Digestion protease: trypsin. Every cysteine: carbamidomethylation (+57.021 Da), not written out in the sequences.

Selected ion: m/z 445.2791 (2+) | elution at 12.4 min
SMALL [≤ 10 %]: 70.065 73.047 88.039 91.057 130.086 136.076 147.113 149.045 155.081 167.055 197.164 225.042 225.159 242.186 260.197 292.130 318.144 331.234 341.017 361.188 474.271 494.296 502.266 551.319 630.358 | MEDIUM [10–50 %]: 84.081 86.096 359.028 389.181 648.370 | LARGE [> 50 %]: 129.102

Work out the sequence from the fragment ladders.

The neutral mass is 888.544 Da for the 2+ precursor at m/z 445.2791.

Here is the y series, read from the C-terminus and starting from water plus a proton (19.018):
y1 147.113: +128.095 = K
y2 260.197: +113.084 = L/I
y3 331.234: +71.037 = A
y4 494.296: +163.062 = Y
y5 551.319: +57.023 = G
y6 648.370: +97.051 = P
MH+ exceeds the last y ion by 241.18, corresponding to perhaps K + L/I (order unknown)

b ladder, starting at 1.007 for a proton, read from the N-terminus:
b2 242.186: +241.179 = perhaps K + L/I (order unknown)
b 630.358: +388.172 = an unassigned stretch
Delta mass, final b ion to full peptide (MH+ minus water): 241.18 = perhaps K + L/I (order unknown)

So far the sequence reads (241.179 Da)PGYALK, with masses in place of the unread parts. Leu and Ile weigh the same, so both are written L.

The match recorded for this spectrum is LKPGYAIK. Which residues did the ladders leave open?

LK accounts for the 241.179 gap (calc. 241.179).
The peptide's calculated mass is 888.543 Da.

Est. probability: 0.99
Matched peaks: 147.113 [y1], 260.197 [y2], 331.234 [y3], 494.296 [y4], 551.319 [y5], 648.370 [y6], 242.186 [b2], 630.358 [b6], 129.102 [y1-H2O], 130.086 [y1-NH3], 225.159 [b2-NH3], 292.130 [internal GYA], 318.144 [internal PGY], 389.181 [internal PGYA], 502.266 [internal PGYAI], 70.065 [imm P], 84.081 [imm K-NH3], 86.096 [imm L/I], 136.076 [imm Y]